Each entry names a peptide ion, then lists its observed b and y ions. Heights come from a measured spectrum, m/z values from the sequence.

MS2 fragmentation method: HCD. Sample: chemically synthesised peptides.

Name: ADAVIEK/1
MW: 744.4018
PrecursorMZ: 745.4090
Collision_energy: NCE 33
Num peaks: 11
147.113 16 y1
187.071 9 b2
258.108 100 b3
276.155 33 y2
357.177 88 b4
389.239 51 y3
470.261 13 b5
488.308 10 y4
559.345 20 y5
599.304 3 b6
674.372 2 y6

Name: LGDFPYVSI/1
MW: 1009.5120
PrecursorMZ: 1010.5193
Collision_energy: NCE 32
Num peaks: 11
219.134 12 y2
286.140 79 b3
318.202 17 y3
433.208 24 b4
481.266 8 y4
530.261 19 b5
578.318 100 y5
693.324 26 b6
725.387 7 y6
792.393 26 b7
879.425 7 b8

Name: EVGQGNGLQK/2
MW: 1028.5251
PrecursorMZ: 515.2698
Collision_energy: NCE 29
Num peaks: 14
147.113 22 y1
229.118 18 b2
275.171 11 y2
372.704 5 y7++
388.255 3 y3
401.214 11 y8++
414.198 1 b4
445.277 14 y4
450.749 4 y9++
559.320 9 y5
616.341 94 y6
744.400 6 y7
801.421 100 y8
900.490 2 y9

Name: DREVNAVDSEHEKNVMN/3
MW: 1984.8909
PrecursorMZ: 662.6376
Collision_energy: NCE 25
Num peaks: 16
133.061 38 y1
264.101 25 y2
343.167 12 b6++
544.245 25 y9++
614.289 12 b5
626.781 25 b11++
651.293 50 y11++
685.326 50 b6
691.303 12 b12++
755.350 25 b13++
812.372 25 b14++
861.906 100 b15++
871.409 25 y7
899.422 38 b8
927.426 50 b16++
1115.496 12 b10

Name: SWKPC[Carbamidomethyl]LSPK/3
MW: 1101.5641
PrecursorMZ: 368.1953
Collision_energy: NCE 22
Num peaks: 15
147.113 3 y1
244.166 6 y2
274.119 12 b2
330.152 1 b5++
331.198 7 y3
351.186 8 y6++
415.234 100 y7++
430.210 2 b7++
444.282 3 y4
499.266 2 b4
508.273 37 y8++
604.312 2 y5
659.297 2 b5
701.365 40 y6
829.460 1 y7